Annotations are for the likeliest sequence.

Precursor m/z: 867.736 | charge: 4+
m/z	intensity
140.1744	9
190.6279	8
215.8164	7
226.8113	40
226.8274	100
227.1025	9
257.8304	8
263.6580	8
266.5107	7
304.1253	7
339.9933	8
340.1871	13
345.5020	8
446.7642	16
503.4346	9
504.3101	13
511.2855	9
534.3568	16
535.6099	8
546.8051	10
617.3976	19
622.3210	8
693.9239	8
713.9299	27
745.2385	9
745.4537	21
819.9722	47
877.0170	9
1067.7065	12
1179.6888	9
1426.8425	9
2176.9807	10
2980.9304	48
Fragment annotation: [(1067.71, "y(4)"), (534.36, "y(4)++"), (1426.84, "y(7)"), (713.93, "y(7)++"), (819.97, "y(9)++"), (504.31, "b(3)"), (617.40, "b(4)"), (745.45, "b(5)"), (340.19, "internal-PEI")]
Proposed peptide: [+304.2071]-AGAIQFEAVDAPEIIPDPFDPSK[+304.2071]K[+304.2071] (0.90)
Modified residues: a TMTpro tag on the N-terminus, a TMTpro tag on K23 and a TMTpro tag on K24
Elemental formula: C141[13C]21H254N30[15N]6O46
Theoretical neutral mass: 3466.9170 Da
Measured neutral mass: 3466.915 Da
Order taken from the database: A1-A3, F6-I15, P16-D17, P18-D20, P21-K24

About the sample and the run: Proteolytic enzyme: trypsin. Acquisition instrument: Orbitrap Fusion Lumos.